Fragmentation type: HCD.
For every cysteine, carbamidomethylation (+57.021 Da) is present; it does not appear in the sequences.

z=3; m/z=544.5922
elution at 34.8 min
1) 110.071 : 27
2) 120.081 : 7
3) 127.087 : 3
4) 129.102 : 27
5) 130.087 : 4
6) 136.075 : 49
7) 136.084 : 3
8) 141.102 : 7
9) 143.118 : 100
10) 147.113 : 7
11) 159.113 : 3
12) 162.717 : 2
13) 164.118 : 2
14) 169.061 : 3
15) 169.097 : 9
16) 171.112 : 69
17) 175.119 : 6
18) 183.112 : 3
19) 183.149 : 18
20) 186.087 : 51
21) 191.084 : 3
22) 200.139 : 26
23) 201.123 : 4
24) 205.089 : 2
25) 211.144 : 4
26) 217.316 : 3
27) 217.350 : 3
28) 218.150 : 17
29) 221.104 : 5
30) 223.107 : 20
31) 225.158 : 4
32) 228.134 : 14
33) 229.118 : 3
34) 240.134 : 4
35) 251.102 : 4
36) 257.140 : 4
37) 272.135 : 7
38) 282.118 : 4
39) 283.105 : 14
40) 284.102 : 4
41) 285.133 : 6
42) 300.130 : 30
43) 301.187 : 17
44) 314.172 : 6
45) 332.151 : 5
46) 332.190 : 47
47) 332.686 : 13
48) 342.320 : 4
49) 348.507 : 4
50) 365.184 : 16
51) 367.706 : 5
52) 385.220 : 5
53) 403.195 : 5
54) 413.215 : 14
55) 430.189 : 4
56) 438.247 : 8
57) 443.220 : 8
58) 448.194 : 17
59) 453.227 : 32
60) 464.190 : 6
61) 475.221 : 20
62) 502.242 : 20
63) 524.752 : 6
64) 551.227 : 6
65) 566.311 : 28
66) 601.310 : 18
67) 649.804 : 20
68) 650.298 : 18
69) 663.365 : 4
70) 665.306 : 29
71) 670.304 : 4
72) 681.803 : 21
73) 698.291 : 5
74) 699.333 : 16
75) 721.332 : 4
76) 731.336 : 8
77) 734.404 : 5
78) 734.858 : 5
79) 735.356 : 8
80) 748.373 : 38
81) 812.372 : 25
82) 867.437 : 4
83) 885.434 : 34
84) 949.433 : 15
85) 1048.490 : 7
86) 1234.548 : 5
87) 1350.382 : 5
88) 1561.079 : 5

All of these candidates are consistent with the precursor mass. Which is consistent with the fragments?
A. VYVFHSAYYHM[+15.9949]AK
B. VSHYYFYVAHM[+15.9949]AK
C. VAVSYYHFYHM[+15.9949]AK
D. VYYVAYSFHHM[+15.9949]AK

Best fit: C

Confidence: 99%
Explained peaks:
mz,ion
147.113,y1+
218.150,y2+
365.184,y3+
502.242,y4+
665.306,y5+
812.372,y6+
949.433,y7+
475.221,y7++
681.803,y10++
731.336,y11++
171.112,b2+
129.102,y1-H2O+
130.087,y1-NH3+
200.139,y2-H2O+
201.123,y2-NH3+
301.187,y3-CH4SO+
438.247,y4-CH4SO+
601.310,y5-CH4SO+
748.373,y6-CH4SO+
885.434,y7-CH4SO+
443.220,y7-CH4SO++
649.804,y10-CH4SO++
699.333,y11-CH4SO++
143.118,a2+
448.194,int(YHF)
464.190,int(YYH)
551.227,int(SYYH)
110.071,imm(H)
120.081,imm(F)
136.075,imm(Y)